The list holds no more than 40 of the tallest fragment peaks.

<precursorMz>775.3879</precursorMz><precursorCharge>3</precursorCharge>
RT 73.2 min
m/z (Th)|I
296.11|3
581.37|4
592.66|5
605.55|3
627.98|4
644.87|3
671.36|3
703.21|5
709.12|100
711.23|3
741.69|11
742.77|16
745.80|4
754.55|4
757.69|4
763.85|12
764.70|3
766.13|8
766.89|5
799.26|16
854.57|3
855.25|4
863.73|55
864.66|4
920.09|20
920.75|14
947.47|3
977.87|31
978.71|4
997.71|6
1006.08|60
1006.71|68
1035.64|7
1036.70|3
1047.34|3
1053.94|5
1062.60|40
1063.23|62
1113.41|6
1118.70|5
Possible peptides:
1. VTIGDIEDNIAHVEVNGTHYK - 0.99
PTMs: none; Chemical formula: C101H158N28O35; Intensity explained: 59%; Observed mass: 2323.142 Da; Order taken from the database: N9-I10, A11-V13, E14-K21
Fragment annotation: 296.11: b3-H2O; 581.37: b6-H2O; 627.98: y11++; 709.12: y19+++; 741.69: y13++; 742.77: y20+++; 799.26: y14++; 863.73: y15++; 920.09: y16++; 947.47: y8; 977.87: y17++; 1006.08: y18++; 1062.60: y19++

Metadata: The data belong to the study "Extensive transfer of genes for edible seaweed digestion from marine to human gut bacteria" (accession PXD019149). The biological material was derived from Bacteroides thetaiotaomicron. Experimental condition: strain: 3731. Digested with trypsin. Recorded with CID fragmentation (instrument: LTQ Orbitrap Classic). Fragment masses are of low resolution, good to about 0.5 m/z.